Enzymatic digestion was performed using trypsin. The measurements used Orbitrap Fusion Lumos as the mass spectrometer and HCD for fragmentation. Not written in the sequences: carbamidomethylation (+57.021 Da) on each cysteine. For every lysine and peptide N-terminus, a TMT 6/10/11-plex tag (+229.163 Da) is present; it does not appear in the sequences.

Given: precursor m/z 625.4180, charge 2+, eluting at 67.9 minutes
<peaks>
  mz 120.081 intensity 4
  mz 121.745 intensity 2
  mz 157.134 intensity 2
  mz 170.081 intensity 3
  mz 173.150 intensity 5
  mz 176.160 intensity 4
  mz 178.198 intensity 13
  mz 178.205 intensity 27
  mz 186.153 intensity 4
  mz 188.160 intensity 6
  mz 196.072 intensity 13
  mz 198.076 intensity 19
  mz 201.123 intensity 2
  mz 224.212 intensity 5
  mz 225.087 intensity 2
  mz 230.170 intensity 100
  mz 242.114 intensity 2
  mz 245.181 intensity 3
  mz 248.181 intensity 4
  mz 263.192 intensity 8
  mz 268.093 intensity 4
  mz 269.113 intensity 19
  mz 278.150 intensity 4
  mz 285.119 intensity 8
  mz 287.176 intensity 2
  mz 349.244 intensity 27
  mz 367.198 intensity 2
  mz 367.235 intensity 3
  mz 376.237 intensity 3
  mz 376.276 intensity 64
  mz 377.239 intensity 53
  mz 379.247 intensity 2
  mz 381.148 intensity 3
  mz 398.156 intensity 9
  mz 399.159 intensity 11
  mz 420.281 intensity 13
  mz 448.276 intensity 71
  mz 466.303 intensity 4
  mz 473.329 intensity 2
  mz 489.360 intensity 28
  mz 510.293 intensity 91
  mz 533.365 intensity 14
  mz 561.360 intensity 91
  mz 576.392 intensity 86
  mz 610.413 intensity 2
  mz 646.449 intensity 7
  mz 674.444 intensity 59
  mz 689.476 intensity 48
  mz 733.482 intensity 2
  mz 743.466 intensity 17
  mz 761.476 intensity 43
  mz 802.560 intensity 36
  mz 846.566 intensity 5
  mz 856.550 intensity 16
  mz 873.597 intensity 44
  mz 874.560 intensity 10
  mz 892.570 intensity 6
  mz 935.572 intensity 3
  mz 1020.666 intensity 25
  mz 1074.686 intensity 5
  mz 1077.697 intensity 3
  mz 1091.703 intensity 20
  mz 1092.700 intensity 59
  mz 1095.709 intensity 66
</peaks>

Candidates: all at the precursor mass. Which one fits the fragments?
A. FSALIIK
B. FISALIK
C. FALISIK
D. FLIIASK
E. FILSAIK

Chosen: C (FALISIK).

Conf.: 99%
Assigned peaks: 230.170 tag ion, 561.360 b(3), 576.392 y(3), 448.276 b(2), 376.276 y(1), 674.444 b(4), 377.239 b(1), 689.476 y(4), 873.597 y(6), 761.476 b(5), 802.560 y(5), 489.360 y(2), 349.244 a(1), 743.466 b(5)-H2O, 856.550 b(6)-H2O, 533.365 a(3), 420.281 a(2), 874.560 b(6), 646.449 a(4), 846.566 a(6), 120.081 imm(F), 733.482 a(5), 201.123 internal IS